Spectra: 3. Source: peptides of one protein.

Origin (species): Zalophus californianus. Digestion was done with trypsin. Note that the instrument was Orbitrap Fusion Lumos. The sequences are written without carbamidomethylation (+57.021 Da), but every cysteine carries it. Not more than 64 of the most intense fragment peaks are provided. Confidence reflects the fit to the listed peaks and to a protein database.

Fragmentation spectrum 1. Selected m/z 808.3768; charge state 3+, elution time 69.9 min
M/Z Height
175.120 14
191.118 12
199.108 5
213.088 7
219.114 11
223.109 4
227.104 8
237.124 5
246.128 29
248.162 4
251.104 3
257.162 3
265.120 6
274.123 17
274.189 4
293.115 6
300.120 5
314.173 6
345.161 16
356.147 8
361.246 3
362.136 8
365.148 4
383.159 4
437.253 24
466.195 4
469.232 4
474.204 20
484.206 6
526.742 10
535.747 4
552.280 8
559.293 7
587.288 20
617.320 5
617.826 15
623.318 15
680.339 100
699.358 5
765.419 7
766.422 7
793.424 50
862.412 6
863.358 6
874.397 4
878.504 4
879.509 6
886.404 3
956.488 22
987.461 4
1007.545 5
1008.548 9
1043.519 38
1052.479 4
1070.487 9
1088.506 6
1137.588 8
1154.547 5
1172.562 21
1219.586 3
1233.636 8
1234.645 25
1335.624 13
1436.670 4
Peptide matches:
  CLAELPDSTTYESYLGADYVR - 99%
Ions assigned:
- 175.120: y1
- 213.088: int. PD
- 223.109: int. SY-CO
- 237.124: int. TY-CO
- 246.128: a2
- 251.104: int. SY
- 257.162: y2-NH3
- 265.120: int. TY
- 274.123: b2
- 274.189: y2
- 293.115: int. YE
- 300.120: int. PDS
- 314.173: int. LAE
- 345.161: b3
- 437.253: y3
- 474.204: b4
- 552.280: y4
- 559.293: a5
- 587.288: b5
- 623.318: y5
- 680.339: y6
- 793.424: y7
- 886.404: b8
- 956.488: y8
- 1043.519: y9
- 1070.487: b10-H2O
- 1088.506: b10
- 1154.547: y10-H2O
- 1172.562: y10
- 1335.624: y11
- 1436.670: y12
Probably mixed in: AFYPEEISSMVLTK/2 at m/z 807.91, with b2 219.114, y2 248.162, y3 361.246, y7 765.419, y8 878.504, y9 1007.545

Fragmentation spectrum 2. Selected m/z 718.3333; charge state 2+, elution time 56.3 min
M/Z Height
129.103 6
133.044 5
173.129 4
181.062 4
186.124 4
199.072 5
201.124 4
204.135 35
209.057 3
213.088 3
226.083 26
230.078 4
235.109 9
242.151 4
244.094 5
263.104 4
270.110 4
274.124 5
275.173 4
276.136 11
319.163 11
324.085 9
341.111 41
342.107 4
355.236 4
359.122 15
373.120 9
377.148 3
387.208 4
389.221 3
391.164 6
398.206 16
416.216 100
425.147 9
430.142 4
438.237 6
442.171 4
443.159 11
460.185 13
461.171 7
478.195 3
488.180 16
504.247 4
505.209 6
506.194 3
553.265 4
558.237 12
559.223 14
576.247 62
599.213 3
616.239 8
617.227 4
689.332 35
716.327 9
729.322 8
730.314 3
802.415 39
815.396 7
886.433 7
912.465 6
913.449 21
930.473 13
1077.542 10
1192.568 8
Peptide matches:
  ENDFQLLCPDGK - 99%
Ions assigned:
- 129.103: y1-H2O
- 133.044: Imm-C(cam)
- 186.124: y2-H2O
- 204.135: y2
- 213.088: int. PD
- 226.083: b2-H2O
- 230.078: int. ND
- 235.109: int. DF-CO
- 242.151: int. QL
- 244.094: b2
- 263.104: int. DF
- 270.110: int. PDG
- 274.124: int. LC
- 276.136: int. FQ
- 319.163: y3
- 341.111: b3-H2O
- 355.236: int. QLL
- 359.122: b3
- 373.120: int. CPD
- 377.148: int. NDF
- 387.208: int. LLC
- 389.221: int. FQL
- 391.164: int. DFQ
- 398.206: y4-H2O
- 416.216: y4
- 430.142: int. CPDG
- 478.195: a4
- 488.180: b4-H2O
- 504.247: int. DFQL
- 505.209: int. NDFQ
- 506.194: b4
- 558.237: y5-H2O
- 559.223: y5-NH3
- 576.247: y5
- 616.239: b5-H2O
- 617.227: b5-NH3
- 689.332: y6
- 729.322: b6-H2O
- 730.314: b6-NH3
- 802.415: y7
- 912.465: y8-H2O
- 913.449: y8-NH3
- 930.473: y8
- 1077.542: y9
- 1192.568: y10
Probably mixed in: LSSDFAVYDYAGK/2 at m/z 718.34, with b2 201.124, y3 275.173, y4 438.237, y5 553.265, y6 716.327, y7 815.396, y8 886.433

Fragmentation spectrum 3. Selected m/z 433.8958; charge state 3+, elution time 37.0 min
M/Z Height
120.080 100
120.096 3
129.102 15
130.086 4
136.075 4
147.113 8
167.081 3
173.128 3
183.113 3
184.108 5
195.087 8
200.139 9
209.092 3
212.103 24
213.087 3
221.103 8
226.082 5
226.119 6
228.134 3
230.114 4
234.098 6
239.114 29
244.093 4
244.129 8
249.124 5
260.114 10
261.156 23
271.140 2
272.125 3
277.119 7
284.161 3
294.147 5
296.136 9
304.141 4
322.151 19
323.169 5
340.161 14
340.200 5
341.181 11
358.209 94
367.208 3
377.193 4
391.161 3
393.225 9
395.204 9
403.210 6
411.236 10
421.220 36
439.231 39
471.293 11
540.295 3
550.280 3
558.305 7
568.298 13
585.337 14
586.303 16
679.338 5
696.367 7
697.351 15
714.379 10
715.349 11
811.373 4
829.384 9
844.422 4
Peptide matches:
  HTTVFENLPNK - 99%
Ions assigned:
- 120.080: Imm-F
- 129.102: y1-H2O
- 130.086: y1-NH3
- 147.113: y1
- 184.108: int. PN-CO
- 200.139: int. NL-CO
- 212.103: int. PN
- 221.103: b2-H2O
- 226.082: int. EN-H2O
- 228.134: int. NL
- 239.114: b2
- 244.093: int. EN
- 244.129: y2-NH3
- 249.124: int. FE-CO
- 261.156: y2
- 277.119: int. FE
- 322.151: b3-H2O
- 340.161: b3
- 340.200: y3-H2O
- 341.181: y3-NH3
- 358.209: y3
- 391.161: int. FEN
- 411.236: a4
- 421.220: b4-H2O
- 439.231: b4
- 471.293: y4
- 558.305: a5
- 585.337: y5
- 586.303: b5
- 696.367: y6-H2O
- 697.351: y6-NH3
- 714.379: y6
- 811.373: b7-H2O
- 829.384: b7
- 844.422: y7-NH3

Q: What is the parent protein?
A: Serotransferrin (LOC113916747, A0A6J2CBT6).

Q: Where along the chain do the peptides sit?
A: HTTVFENLPNK (231-241), ENDFQLLCPDGK (586-597), CLAELPDSTTYESYLGADYVR (667-687).

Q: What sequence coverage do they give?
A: 4% (44 of 1006 residues).